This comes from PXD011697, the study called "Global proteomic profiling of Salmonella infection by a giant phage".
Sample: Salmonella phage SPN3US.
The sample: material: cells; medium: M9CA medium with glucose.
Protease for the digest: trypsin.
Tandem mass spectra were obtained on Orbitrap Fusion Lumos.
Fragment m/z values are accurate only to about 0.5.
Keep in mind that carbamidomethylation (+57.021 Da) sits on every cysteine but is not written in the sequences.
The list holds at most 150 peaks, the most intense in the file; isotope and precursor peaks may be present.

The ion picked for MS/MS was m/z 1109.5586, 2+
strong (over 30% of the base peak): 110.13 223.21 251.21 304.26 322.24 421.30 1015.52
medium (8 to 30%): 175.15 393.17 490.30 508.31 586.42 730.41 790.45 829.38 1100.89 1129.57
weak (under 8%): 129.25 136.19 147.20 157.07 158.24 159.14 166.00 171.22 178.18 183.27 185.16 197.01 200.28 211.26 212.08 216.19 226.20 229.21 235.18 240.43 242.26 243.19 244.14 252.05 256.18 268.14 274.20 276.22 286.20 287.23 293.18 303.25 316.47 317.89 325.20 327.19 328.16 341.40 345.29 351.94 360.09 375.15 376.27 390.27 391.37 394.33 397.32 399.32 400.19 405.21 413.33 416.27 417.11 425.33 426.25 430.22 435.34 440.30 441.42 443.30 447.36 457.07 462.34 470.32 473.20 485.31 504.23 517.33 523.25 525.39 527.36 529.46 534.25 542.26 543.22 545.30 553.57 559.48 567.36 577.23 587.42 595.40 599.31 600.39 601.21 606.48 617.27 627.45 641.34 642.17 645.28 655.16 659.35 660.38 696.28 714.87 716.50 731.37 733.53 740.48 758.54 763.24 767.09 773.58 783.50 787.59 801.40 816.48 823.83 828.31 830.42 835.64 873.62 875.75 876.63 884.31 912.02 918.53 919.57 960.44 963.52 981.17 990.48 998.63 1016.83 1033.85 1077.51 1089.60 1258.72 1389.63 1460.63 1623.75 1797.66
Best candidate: HLAVSSYAMENPQGFGLLQR
Certainty: very high, 99%
Could also be: none in contention
Mods: none
Theoretical neutral mass: 2217.1001 Da
Precursor neutral mass: 2217.103 Da
Order taken from the database: H1-L2
Fragment assignments:
ion	m/z
y(1)	175.15
y(2)	303.25
y(3)	416.27
y(4)	529.46
y(5)	586.42
y(6)	733.53
y(7)	790.45
y(8)	918.53
y(9)	1015.52
y(10)	1129.57
y(11)	1258.72
y(14)	1623.75
b(2)	251.21
b(3)	322.24
b(4)	421.30
b(5)	508.31
b(6)	595.40
b(7)	758.54
b(8)	829.38
b(9)	960.44
b(10)	1089.60
y(2)-17	286.20
b(3)-18	304.26
b(5)-18	490.30
b(7)-18	740.48
a(2)	223.21
a(4)	393.17
a(6)	567.36
a(7)	730.41
precursor-18^2	1100.89
immonium Y	136.19
y(5)+i	587.42
b(8)+i	830.42